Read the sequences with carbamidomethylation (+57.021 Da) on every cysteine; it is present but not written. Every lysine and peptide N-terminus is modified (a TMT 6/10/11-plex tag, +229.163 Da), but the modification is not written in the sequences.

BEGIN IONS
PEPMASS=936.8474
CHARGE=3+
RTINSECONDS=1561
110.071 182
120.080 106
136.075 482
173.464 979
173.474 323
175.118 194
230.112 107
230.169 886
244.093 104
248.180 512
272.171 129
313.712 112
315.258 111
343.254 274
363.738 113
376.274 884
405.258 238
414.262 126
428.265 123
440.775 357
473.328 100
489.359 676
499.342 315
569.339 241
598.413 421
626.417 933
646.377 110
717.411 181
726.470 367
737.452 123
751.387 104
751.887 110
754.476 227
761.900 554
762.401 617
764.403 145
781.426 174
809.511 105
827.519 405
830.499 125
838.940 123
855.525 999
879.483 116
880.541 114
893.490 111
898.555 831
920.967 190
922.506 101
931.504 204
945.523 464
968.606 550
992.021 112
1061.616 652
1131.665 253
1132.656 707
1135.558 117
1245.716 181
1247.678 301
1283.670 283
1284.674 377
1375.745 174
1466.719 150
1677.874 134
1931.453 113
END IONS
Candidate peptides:
1. IGVVQTAYAN(deam)GASTNYITQHLK: 99%
PTMs: deamidation on N10
Elemental formula: C120[13C]8H204N30[15N]2O38
Precursor error: -0.7 ppm
Intensity explained: 61%
Cleavages seen: 18 of 21
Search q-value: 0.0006
Source protein: Phosphoacetylglucosamine mutase (CTHT_0052760, G0SDR9)
Residues whose order the peaks leave open: G2-V3, G11-A12, S13-T14
Interpreted peaks:
110.071  H immonium
136.075  Y immonium
230.112  internal QT
230.169  tag ion
244.093  internal AN(deam)G
313.712  y3++
315.258  a1
343.254  b1
376.274  y1
428.265  y5++
489.359  y2
499.342  b3
598.413  b4
626.417  y3
726.470  b5
737.452  y4-NH3
754.476  y4
781.426  y12++
809.511  b6-H2O
827.519  b6
838.940  y13++
855.525  y5
880.541  b7-H2O
898.555  b7
968.606  y6
1061.616  b8
1131.665  y7
1132.656  b9
1245.716  y8
1247.678  b10
1375.745  b12
1677.874  b15

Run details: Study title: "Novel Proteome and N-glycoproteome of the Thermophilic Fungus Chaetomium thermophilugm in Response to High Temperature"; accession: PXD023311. Sample source (organism): Thermochaetoides thermophila. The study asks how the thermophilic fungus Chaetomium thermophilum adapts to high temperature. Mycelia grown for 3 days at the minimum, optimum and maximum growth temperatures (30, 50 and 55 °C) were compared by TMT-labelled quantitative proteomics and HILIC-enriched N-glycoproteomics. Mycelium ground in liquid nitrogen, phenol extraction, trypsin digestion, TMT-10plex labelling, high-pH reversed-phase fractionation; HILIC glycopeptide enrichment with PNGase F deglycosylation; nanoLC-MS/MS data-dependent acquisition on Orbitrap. Experimental condition: strain: CGMCC 3.17990; material: mycelium; medium: CCM medium; time: 3 days growth; temperature: 30, 50 and 55 °C mixed in one TMT set; fraction: 9. The proteins underwent trypsin digestion. How were the spectra acquired? On Q Exactive Plus, using HCD.